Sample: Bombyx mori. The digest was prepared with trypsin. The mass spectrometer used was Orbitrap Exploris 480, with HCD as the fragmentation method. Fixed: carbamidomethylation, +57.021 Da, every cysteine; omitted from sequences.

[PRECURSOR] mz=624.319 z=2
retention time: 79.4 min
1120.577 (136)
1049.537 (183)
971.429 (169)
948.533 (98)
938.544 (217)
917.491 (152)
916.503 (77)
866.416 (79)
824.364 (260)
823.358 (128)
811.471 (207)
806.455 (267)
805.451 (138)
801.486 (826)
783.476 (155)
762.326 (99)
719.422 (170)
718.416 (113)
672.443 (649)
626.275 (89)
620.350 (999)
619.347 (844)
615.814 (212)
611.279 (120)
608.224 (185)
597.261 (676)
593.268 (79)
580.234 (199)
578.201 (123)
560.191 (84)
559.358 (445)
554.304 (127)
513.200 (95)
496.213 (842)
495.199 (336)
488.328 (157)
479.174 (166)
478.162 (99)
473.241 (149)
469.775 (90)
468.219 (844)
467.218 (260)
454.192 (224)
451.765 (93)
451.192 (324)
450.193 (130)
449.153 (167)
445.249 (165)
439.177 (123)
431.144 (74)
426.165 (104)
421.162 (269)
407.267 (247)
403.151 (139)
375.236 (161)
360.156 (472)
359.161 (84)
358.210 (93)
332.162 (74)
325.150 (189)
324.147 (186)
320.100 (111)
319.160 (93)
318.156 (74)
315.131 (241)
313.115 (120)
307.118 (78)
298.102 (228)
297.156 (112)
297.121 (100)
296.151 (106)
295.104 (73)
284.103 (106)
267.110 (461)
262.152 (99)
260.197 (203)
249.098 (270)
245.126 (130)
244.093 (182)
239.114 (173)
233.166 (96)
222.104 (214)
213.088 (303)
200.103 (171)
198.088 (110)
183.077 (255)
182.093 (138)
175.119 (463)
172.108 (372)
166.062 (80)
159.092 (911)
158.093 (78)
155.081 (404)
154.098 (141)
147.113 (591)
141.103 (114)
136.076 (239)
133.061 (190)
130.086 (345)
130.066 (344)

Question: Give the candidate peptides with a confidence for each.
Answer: QADQSVPDFLK (prob. 99%)

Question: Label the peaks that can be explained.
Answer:
y1 147.113
y2 260.197
y3 407.267
y5 619.347
y6 718.416
y7 805.451
b2 200.103
b3 315.131
y1-NH3 130.086
b2-H2O 182.093
b2-NH3 183.077
b3-H2O 297.121
b3-NH3 298.102
b4-NH3 426.165
b5-NH3 513.200
b6-H2O 611.279
b8-H2O 823.358
a2 172.108
int(PDF) 360.156
int(PDFL) 473.241

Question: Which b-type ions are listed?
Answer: b2 and b3.

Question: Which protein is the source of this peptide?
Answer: RNA helicase (BmVLG, O01378), residues 553 to 563 (other genes whose proteins hold it: 3).

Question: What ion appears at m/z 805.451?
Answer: m/z: 805.451 | Ion: y7 | Description: the last 7 residues (SVPDFLK), charge 1+